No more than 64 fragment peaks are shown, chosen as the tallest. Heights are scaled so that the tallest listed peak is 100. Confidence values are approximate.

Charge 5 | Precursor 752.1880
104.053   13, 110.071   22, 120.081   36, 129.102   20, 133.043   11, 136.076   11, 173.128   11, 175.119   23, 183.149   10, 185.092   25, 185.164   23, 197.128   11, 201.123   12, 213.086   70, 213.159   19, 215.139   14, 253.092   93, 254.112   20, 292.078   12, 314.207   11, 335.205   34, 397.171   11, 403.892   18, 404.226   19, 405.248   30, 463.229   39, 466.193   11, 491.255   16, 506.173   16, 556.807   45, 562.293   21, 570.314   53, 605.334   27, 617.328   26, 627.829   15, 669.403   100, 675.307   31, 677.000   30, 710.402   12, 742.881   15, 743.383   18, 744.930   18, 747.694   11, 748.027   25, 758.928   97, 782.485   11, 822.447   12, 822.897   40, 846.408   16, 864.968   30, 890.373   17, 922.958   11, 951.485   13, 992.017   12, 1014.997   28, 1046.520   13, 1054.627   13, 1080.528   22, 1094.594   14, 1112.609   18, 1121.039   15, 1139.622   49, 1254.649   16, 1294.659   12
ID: HDPLPDPLKVPPPLPDPSSIC(+57.02)MVDPEMLPPKTAR [90%]
PTMs: carbamidomethylation on C21
Molecular formula: C168H270N42O49S3
Monoisotopic mass: 3755.9089 Da
Matched intensity: 77%
Cleavages seen: 15 of 33
From protein: Microtubule-associated protein 1S (MAP1S, Q66K74)
Protein's organism: Homo sapiens
Measured neutral mass: 3755.904 Da
Stretches of unproven order: H1-D2, P3-L4, P5-D6, P7-V10, P12-L14, P15-D16, P17-S18, S19-I20, M22-V23, P25-M27, P29-A33
Fragment assignments: 175.119 = y1 | 669.403 = y6 | 335.205 = y6++ | 782.485 = y7 | 1139.622 = y10 | 570.314 = y10++ | 1254.649 = y11 | 627.829 = y11++ | 742.881 = y13++ | 822.897 = y14++ | 922.958 = y16++ | 1014.997 = y18++ | 677.000 = y18+++ | 1121.039 = y20++ | 747.694 = y20+++ | 253.092 = b2 | 463.229 = b4 | 675.307 = b6 | 1112.609 = b10 | 556.807 = b10++ | 605.334 = b11++ | 403.892 = b11+++ | 758.928 = b14++ | 864.968 = b16++ | 1094.594 = b10-H2O | 992.017 = b19-NH3++ | 173.128 = SI-CO internal | 185.092 = PS internal | 197.128 = VP internal | 201.123 = SI internal | 213.086 = DP internal | 292.078 = C(+57.02)M internal | 397.171 = PDPS internal | 405.248 = PPPL internal | 506.173 = C(+57.02)MVD internal | 617.328 = PPPLPD internal | 104.053 = immonium M | 110.071 = immonium H | 133.043 = immonium C(cam) | 404.226 = b11+++ iso1 | 743.383 = y13++ iso1 | 748.027 = y20+++ iso1

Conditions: Sample from Homo sapiens. Conditions of this sample: method: strong cation exchange fractionation; extract: strong cation exchange peptide fraction; fraction: SCX fraction 5. Proteolysis was carried out with trypsin. Fragmentation method: HCD.